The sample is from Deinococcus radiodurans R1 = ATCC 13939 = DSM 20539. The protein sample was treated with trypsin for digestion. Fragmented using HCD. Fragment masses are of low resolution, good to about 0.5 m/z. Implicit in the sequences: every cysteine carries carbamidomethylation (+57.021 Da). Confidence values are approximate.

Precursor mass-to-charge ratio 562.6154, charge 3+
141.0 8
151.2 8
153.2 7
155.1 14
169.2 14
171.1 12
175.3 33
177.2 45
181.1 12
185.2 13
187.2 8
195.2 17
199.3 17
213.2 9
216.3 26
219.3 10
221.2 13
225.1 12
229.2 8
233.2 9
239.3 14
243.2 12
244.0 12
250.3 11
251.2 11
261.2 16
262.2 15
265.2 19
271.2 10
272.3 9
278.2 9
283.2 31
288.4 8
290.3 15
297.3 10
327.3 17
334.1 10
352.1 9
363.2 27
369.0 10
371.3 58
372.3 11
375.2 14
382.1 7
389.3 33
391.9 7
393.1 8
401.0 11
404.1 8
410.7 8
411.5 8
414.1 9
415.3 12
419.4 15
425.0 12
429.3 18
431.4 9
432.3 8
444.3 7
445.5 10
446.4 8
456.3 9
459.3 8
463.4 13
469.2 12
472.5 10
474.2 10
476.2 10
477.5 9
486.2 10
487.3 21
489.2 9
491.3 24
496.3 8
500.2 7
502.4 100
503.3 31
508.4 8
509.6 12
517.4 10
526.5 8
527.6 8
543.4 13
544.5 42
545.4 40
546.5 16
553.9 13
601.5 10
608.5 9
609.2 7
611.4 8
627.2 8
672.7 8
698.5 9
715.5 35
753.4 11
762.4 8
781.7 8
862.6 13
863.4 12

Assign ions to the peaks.
175.3 → y1+
290.3 → y2+
389.3 → y3+
502.4 → y4+
601.5 → y5+
715.5 → y6+
862.6 → y7+
216.3 → b2+
363.2 → b3+
753.4 → b6+
543.4 → b9++
371.3 → y3-H2O+
698.5 → y6-NH3+
503.3 → y4+ isotope

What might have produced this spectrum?
TNFINYAM[+15.9949]NVIVDR
Match probability: 99%

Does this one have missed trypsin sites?
No.